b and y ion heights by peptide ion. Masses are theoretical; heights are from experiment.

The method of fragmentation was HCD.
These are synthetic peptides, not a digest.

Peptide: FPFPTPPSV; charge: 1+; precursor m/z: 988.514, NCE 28
    205.118 -> 1 (y2)
    245.128 -> 6 (b2)
    302.171 -> 3 (y3)
    392.197 -> 5 (b3)
    399.224 -> 100 (y4)
    489.250 -> 4 (b4)
    500.271 -> 2 (y5)
    590.297 -> 16 (b5)
    597.324 -> 22 (y6)
    687.350 -> 1 (b6)
    744.393 -> 12 (y7)
    784.403 -> 1 (b7)
    841.445 -> 5 (y8)
    871.435 -> 2 (b8)

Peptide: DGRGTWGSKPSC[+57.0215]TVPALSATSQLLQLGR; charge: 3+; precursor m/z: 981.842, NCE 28
    175.119 -> 10 (y1)
    232.140 -> 8 (y2)
    329.157 -> 3 (b3)
    337.156 -> 5 (b6++)
    345.224 -> 6 (y3)
    386.178 -> 2 (b4)
    473.283 -> 7 (y4)
    487.226 -> 9 (b5)
    521.757 -> 3 (b10++)
    586.367 -> 9 (y5)
    673.305 -> 22 (b6)
    695.812 -> 4 (b13++)
    699.451 -> 6 (y6)
    730.327 -> 12 (b7)
    745.346 -> 25 (b14++)
    793.873 -> 5 (b15++)
    817.359 -> 19 (b8)
    827.510 -> 5 (y7)
    829.391 -> 6 (b16++)
    885.933 -> 5 (b17++)
    914.542 -> 13 (y8)
    929.449 -> 4 (b18++)
    945.454 -> 29 (b9)
    1015.589 -> 18 (y9)
    1086.627 -> 16 (y10)
    1129.538 -> 3 (b11)
    1173.659 -> 35 (y11)
    1179.579 -> 5 (b23++)
    1279.673 -> 6 (y24++)
    1286.743 -> 13 (y12)
    1300.150 -> 3 (b25++)
    1357.780 -> 10 (y13)
    1390.617 -> 3 (b13)
    1454.833 -> 100 (y14)
    1489.685 -> 14 (b14)
    1553.901 -> 3 (y15)

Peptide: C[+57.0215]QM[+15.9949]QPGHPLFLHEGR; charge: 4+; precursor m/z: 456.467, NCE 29
    175.119 -> 22 (y1)
    232.140 -> 29 (y2)
    249.625 -> 27 (y4++)
    289.096 -> 22 (b2)
    306.167 -> 4 (y5++)
    323.515 -> 11 (y8+++)
    361.183 -> 54 (y3)
    369.202 -> 15 (y9+++)
    379.701 -> 14 (y6++)
    420.560 -> 38 (y11+++)
    428.165 -> 10 (b7++)
    436.132 -> 10 (b3)
    436.243 -> 17 (y7++)
    484.769 -> 100 (y8++)
    498.242 -> 69 (y4)
    553.299 -> 16 (y9++)
    564.190 -> 13 (b4)
    606.768 -> 4 (b10++)
    611.326 -> 29 (y5)
    630.336 -> 53 (y11++)
    718.265 -> 4 (b6)
    758.394 -> 49 (y6)
    871.478 -> 18 (y7)
    968.531 -> 28 (y8)

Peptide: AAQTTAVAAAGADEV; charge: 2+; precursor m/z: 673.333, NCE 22
    118.086 -> 7 (y1)
    247.129 -> 10 (y2)
    271.140 -> 6 (b3)
    362.156 -> 18 (y3)
    372.188 -> 8 (b4)
    473.235 -> 14 (b5)
    490.214 -> 33 (y5)
    544.273 -> 30 (b6)
    561.251 -> 59 (y6)
    632.289 -> 52 (y7)
    643.341 -> 74 (b7)
    703.326 -> 100 (y8)
    714.378 -> 37 (b8)
    785.415 -> 40 (b9)
    802.394 -> 21 (y9)
    856.452 -> 24 (b10)
    873.431 -> 14 (y10)
    913.474 -> 7 (b11)
    984.511 -> 12 (b12)
    1075.527 -> 7 (y12)
    1099.538 -> 8 (b13)
    1228.580 -> 10 (b14)

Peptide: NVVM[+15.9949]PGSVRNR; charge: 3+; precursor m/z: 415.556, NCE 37
    175.119 -> 15 (y1)
    214.119 -> 15 (b2)
    272.669 -> 2 (y4++)
    289.162 -> 6 (y2)
    313.187 -> 3 (b3)
    316.185 -> 3 (y5++)
    344.696 -> 6 (y6++)
    393.222 -> 100 (y7++)
    445.263 -> 1 (y3)
    466.740 -> 12 (y8++)
    516.274 -> 10 (y9++)
    544.331 -> 1 (y4)
    631.363 -> 2 (y5)
    688.385 -> 4 (y6)
    785.438 -> 20 (y7)

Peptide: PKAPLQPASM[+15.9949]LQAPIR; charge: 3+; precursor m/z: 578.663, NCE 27
    175.119 -> 5 (y1)
    193.132 -> 2 (y3++)
    226.155 -> 13 (b2)
    254.168 -> 1 (b5++)
    292.679 -> 1 (y5++)
    297.192 -> 10 (b3)
    318.197 -> 11 (b6++)
    349.221 -> 2 (y6++)
    366.724 -> 10 (b7++)
    385.256 -> 21 (y3)
    394.245 -> 1 (b4)
    402.242 -> 14 (b8++)
    422.739 -> 4 (y7++)
    445.758 -> 8 (b9++)
    456.293 -> 40 (y4)
    466.255 -> 7 (y8++)
    507.329 -> 5 (b5)
    519.276 -> 16 (b10++)
    550.300 -> 100 (y10++)
    575.818 -> 12 (b11++)
    584.352 -> 46 (y5)
    614.329 -> 2 (y11++)
    635.388 -> 47 (b6)
    639.847 -> 10 (b12++)
    675.366 -> 4 (b13++)
    697.436 -> 32 (y6)
    719.398 -> 6 (y13++)
    754.916 -> 8 (y14++)
    803.477 -> 7 (b8)
    818.964 -> 3 (y15++)
    844.471 -> 12 (y7)
    890.509 -> 4 (b9)
    931.503 -> 43 (y8)
    1002.540 -> 8 (y9)
    1037.545 -> 4 (b10)
    1099.593 -> 36 (y10)
    1150.629 -> 3 (b11)

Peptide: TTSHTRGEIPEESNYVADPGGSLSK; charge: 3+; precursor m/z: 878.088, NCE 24
    147.113 -> 2 (y1)
    203.103 -> 1 (b2)
    234.145 -> 5 (y2)
    323.182 -> 1 (y7++)
    347.229 -> 2 (y3)
    427.194 -> 2 (b4)
    434.261 -> 1 (y4)
    435.707 -> 7 (b8++)
    465.748 -> 1 (y10++)
    491.282 -> 2 (y5)
    492.249 -> 22 (b9++)
    528.241 -> 2 (b5)
    540.775 -> 4 (b10++)
    547.280 -> 2 (y11++)
    548.304 -> 2 (y6)
    604.301 -> 1 (y12++)
    605.297 -> 11 (b11++)
    645.357 -> 100 (y7)
    647.817 -> 1 (y13++)
    669.818 -> 25 (b12++)
    684.342 -> 2 (b6)
    712.339 -> 1 (y14++)
    713.334 -> 19 (b13++)
    760.384 -> 29 (y8)
    770.355 -> 56 (b14++)
    825.386 -> 47 (y16++)
    831.421 -> 76 (y9)
    851.887 -> 92 (b15++)
    870.406 -> 14 (b8)
    881.928 -> 3 (y17++)
    901.421 -> 50 (b16++)
    930.489 -> 60 (y10)
    936.940 -> 18 (b17++)
    983.490 -> 75 (b9)
    994.453 -> 33 (b18++)
    1042.980 -> 1 (b19++)
    1053.011 -> 1 (y20++)
    1071.490 -> 1 (b20++)
    1093.552 -> 17 (y11)
    1100.001 -> 1 (b21++)
    1103.535 -> 2 (y21++)
    1143.517 -> 2 (b22++)
    1172.064 -> 1 (y22++)
    1200.059 -> 2 (b23++)
    1207.595 -> 9 (y12)
    1209.586 -> 5 (b11)
    1215.580 -> 3 (y23++)
    1243.575 -> 1 (b24++)
    1294.627 -> 8 (y13)
    1338.628 -> 7 (b12)
    1423.670 -> 3 (y14)
    1425.661 -> 3 (b13)
    1539.703 -> 3 (b14)
    1552.713 -> 1 (y15)
    1649.765 -> 4 (y16)
    1702.767 -> 1 (b15)
    1762.849 -> 1 (y17)
    1987.899 -> 1 (b18)

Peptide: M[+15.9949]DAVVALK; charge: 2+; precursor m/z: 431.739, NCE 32
    147.113 -> 100 (y1)
    260.197 -> 39 (y2)
    263.070 -> 30 (b2)
    331.234 -> 61 (y3)
    334.107 -> 23 (b3)
    430.302 -> 59 (y4)
    433.175 -> 8 (b4)
    529.371 -> 32 (y5)
    600.408 -> 29 (y6)
    715.435 -> 22 (y7)

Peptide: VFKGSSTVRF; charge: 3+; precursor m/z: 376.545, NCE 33
    166.086 -> 4 (y1)
    247.144 -> 1 (b2)
    260.150 -> 1 (b5++)
    261.655 -> 1 (y4++)
    322.187 -> 9 (y2)
    375.239 -> 3 (b3)
    421.256 -> 17 (y3)
    441.246 -> 26 (y8++)
    514.780 -> 3 (y9++)
    522.303 -> 14 (y4)
    606.325 -> 16 (b6)
    609.336 -> 8 (y5)
    696.367 -> 11 (y6)
    753.389 -> 100 (y7)
    881.484 -> 4 (y8)

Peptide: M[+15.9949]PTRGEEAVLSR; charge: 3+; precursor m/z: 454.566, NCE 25
    175.119 -> 4 (y1)
    188.121 -> 3 (y3++)
    237.655 -> 9 (y4++)
    245.095 -> 6 (b2)
    251.626 -> 1 (b4++)
    262.151 -> 18 (y2)
    273.174 -> 3 (y5++)
    280.136 -> 1 (b5++)
    337.695 -> 1 (y6++)
    344.658 -> 6 (b6++)
    346.143 -> 1 (b3)
    375.235 -> 72 (y3)
    409.179 -> 17 (b7++)
    444.698 -> 21 (b8++)
    474.303 -> 37 (y4)
    494.232 -> 4 (b9++)
    502.244 -> 1 (b4)
    508.778 -> 6 (y9++)
    545.341 -> 21 (y5)
    559.302 -> 26 (y10++)
    607.828 -> 100 (y11++)
    674.383 -> 8 (y6)
    688.308 -> 3 (b6)
    803.426 -> 1 (y7)
    817.351 -> 6 (b7)
    860.447 -> 1 (y8)
    888.388 -> 11 (b8)
    987.456 -> 2 (b9)

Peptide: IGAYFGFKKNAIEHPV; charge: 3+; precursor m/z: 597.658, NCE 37
    118.086 -> 1 (y1)
    171.113 -> 30 (b2)
    215.139 -> 100 (y2)
    242.150 -> 12 (b3)
    352.198 -> 7 (y3)
    405.213 -> 1 (b4)
    454.253 -> 1 (y8++)
    481.241 -> 3 (y4)
    518.301 -> 2 (y9++)
    563.806 -> 1 (b10++)
    591.835 -> 1 (y10++)
    594.325 -> 2 (y5)
    620.346 -> 4 (y11++)
    665.362 -> 4 (y6)
    693.880 -> 4 (y12++)
    775.412 -> 2 (y13++)
    779.405 -> 4 (y7)
    810.930 -> 1 (y14++)
    839.441 -> 3 (y15++)
    907.500 -> 5 (y8)
    1035.595 -> 3 (y9)
    1197.641 -> 1 (b11)
    1239.684 -> 1 (y11)

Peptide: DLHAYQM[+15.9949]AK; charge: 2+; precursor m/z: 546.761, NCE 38
    147.113 -> 35 (y1)
    218.150 -> 25 (y2)
    229.118 -> 3 (b2)
    364.672 -> 5 (b6++)
    365.185 -> 26 (y3)
    366.177 -> 100 (b3)
    432.705 -> 74 (y7++)
    437.214 -> 39 (b4)
    489.247 -> 5 (y8++)
    493.244 -> 8 (y4)
    600.278 -> 19 (b5)
    656.307 -> 38 (y5)
    727.344 -> 62 (y6)
    728.336 -> 34 (b6)
    864.403 -> 12 (y7)
    875.372 -> 3 (b7)

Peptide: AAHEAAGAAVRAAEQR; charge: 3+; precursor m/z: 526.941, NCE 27
    143.081 -> 4 (b2)
    175.119 -> 4 (y1)
    280.140 -> 51 (b3)
    287.651 -> 1 (y5++)
    303.178 -> 32 (y2)
    304.643 -> 1 (b7++)
    340.162 -> 1 (b8++)
    365.701 -> 1 (y6++)
    375.680 -> 1 (b9++)
    409.183 -> 21 (b4)
    415.236 -> 1 (y7++)
    425.214 -> 1 (b10++)
    432.220 -> 1 (y3)
    450.754 -> 2 (y8++)
    486.273 -> 2 (y9++)
    503.257 -> 53 (y4)
    503.265 -> 53 (b11++)
    514.783 -> 23 (y10++)
    538.783 -> 1 (b12++)
    550.302 -> 37 (y11++)
    551.257 -> 5 (b6)
    574.294 -> 4 (y5)
    574.302 -> 4 (b13++)
    585.821 -> 88 (y12++)
    608.279 -> 1 (b7)
    638.823 -> 14 (b14++)
    650.342 -> 100 (y13++)
    679.316 -> 1 (b8)
    702.853 -> 1 (b15++)
    718.871 -> 13 (y14++)
    750.353 -> 1 (b9)
    754.390 -> 1 (y15++)
    849.421 -> 1 (b10)

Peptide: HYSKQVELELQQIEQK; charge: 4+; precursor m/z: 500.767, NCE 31
    147.113 -> 44 (y1)
    259.153 -> 3 (y4++)
    275.171 -> 31 (y2)
    301.130 -> 25 (b2)
    372.189 -> 5 (b9+++)
    372.195 -> 5 (b6++)
    404.214 -> 33 (y3)
    436.717 -> 16 (b7++)
    493.259 -> 39 (b8++)
    516.257 -> 4 (b4)
    517.298 -> 64 (y4)
    557.780 -> 100 (b9++)
    614.322 -> 64 (b10++)
    629.338 -> 73 (y10++)
    645.357 -> 62 (y5)
    678.351 -> 21 (b11++)
    743.383 -> 5 (b6)
    773.415 -> 6 (y6)
    872.426 -> 12 (b7)
    985.510 -> 5 (b8)
    1114.553 -> 6 (b9)